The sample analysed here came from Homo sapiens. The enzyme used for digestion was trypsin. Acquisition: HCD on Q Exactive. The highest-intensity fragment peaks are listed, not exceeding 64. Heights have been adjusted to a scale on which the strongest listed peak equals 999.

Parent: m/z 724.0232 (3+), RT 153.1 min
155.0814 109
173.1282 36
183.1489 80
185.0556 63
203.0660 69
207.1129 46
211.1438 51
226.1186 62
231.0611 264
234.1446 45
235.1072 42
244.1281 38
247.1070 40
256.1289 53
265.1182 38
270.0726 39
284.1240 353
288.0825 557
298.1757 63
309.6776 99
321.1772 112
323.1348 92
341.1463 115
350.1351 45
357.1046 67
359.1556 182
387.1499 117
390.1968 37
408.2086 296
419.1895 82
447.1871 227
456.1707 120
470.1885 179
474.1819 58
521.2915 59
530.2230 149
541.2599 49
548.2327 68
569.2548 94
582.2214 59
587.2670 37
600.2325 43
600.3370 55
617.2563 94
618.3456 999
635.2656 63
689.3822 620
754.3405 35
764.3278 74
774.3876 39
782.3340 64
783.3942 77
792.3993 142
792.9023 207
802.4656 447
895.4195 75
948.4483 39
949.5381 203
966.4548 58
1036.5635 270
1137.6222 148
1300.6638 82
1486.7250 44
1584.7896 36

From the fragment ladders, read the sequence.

The precursor ion (m/z 724.0232, charge 3+) has a neutral mass of 2169.048 Da.

The y-ion series, read from the C-terminus, with a start of 19.018 (water plus a proton):
y2 234.1446: +215.1268 = a gap (could be K + S, in either order)
y3 321.1772: +87.0326 = S
y4 408.2086: +87.0314 = S
y5 521.2915: +113.0829 = L/I
y6 618.3456: +97.0541 = P
y7 689.3822: +71.0366 = A
y8 802.4656: +113.0834 = L/I
y9 949.5381: +147.0725 = F
y10 1036.5635: +87.0254 = S
y11 1137.6222: +101.0587 = T
Taking the last y ion from MH+ leaves 1032.43 = a gap that this step does not resolve

Here is the b series, read from the N-terminus and starting from a proton (1.007):
b2 231.0611: +230.0538 = perhaps D + D
b3 288.0825: +57.0214 = G
b4 387.1499: +99.0674 = V
b5 474.1819: +87.0320 = S
b6 587.2670: +113.0851 = L/I

Across the two ladders, b 587.2670 to the complement of y 1137.6222: 446.17 = a gap that this step does not resolve

Combined: <gap 230.0538>GVSL<gap 446.17>TSFLAPLSS<gap 215.1268>. These steps give only the mass of each gap. L stands for leucine or isoleucine, which have the same mass.

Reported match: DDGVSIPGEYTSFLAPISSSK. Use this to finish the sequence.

230.0538 Da is DD, whose residues add up to 230.054.
446.17 Da is PGEY, whose residues add up to 446.180.
215.1268 Da is SK, whose residues add up to 215.127.
Calculated mass 2169.048 Da; observed 2169.048 Da.

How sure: 99%
Ions assigned:
  234.1446 y2
  321.1772 y3
  408.2086 y4
  521.2915 y5
  618.3456 y6
  309.6776 y6^2
  689.3822 y7
  802.4656 y8
  949.5381 y9
  1036.5635 y10
  1137.6222 y11
  1300.6638 y12
  792.3993 y15^2
  231.0611 b2
  288.0825 b3
  387.1499 b4
  474.1819 b5
  587.2670 b6
  390.1968 y4-H2O
  600.3370 y6-H2O
  783.3942 y15-H2O^2
  270.0726 b3-H2O
  456.1707 b5-H2O
  569.2548 b6-H2O
  203.0660 a2
  359.1556 a4
  155.0814 int. PG
  183.1489 int. IP-CO
  207.1129 int. SF-CO
  211.1438 int. IP
  226.1186 int. GVS-H2O
  235.1072 int. SF
  244.1281 int. GVS
  247.1070 int. YT-H2O
  265.1182 int. YT
  284.1240 int. PGE
  298.1757 int. SIP
  350.1351 int. GEY
  447.1871 int. PGEY
  548.2327 int. PGEYT
  635.2656 int. PGEYTS
  792.9023 y15^2 13C